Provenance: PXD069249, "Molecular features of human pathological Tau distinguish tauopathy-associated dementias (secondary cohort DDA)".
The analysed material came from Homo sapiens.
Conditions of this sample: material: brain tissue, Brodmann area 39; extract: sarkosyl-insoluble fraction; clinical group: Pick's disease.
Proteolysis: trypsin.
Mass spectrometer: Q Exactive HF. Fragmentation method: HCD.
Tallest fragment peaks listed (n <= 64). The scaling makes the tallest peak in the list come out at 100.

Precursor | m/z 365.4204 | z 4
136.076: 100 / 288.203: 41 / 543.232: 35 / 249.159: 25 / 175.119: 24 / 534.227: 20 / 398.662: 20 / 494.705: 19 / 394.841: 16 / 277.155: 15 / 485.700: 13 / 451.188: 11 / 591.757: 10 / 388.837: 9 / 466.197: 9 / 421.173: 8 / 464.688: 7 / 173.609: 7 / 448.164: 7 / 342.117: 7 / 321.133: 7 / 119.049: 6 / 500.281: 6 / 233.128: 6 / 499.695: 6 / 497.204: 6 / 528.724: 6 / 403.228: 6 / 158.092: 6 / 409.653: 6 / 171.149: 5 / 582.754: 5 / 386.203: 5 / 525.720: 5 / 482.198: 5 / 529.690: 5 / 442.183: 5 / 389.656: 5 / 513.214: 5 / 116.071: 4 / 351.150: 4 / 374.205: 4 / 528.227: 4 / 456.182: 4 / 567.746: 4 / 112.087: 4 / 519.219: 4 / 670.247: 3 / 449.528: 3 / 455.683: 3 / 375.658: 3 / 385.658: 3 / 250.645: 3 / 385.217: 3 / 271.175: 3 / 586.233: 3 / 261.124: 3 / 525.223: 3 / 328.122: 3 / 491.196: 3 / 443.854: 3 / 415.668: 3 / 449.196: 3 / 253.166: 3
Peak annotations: 112.087 -> imm(R-NH3), 136.076 -> imm(Y), 158.092 -> y1-NH3, 175.119 -> y1, 233.128 -> internal YP-CO, 249.159 -> a2, 250.645 -> y4 2+, 261.124 -> internal YP, 271.175 -> y2-NH3, 277.155 -> b2, 288.203 -> y2, 374.205 -> b3, 385.217 -> y3-H2O, 386.203 -> y3-NH3, 403.228 -> y3, 415.668 -> y6 2+, 442.183 -> y7-H2O 2+, 451.188 -> y7 2+, 485.700 -> y8-H2O 2+, 494.705 -> y8 2+, 500.281 -> y4, 534.227 -> y9-H2O 2+, 543.232 -> y9 2+, 582.754 -> y10-H2O 2+, 591.757 -> y10 2+
Shortlist:
  LYPPSAEYPDLR plus a calcium ion in place of two protons (+37.947 Da), site not determined | 90%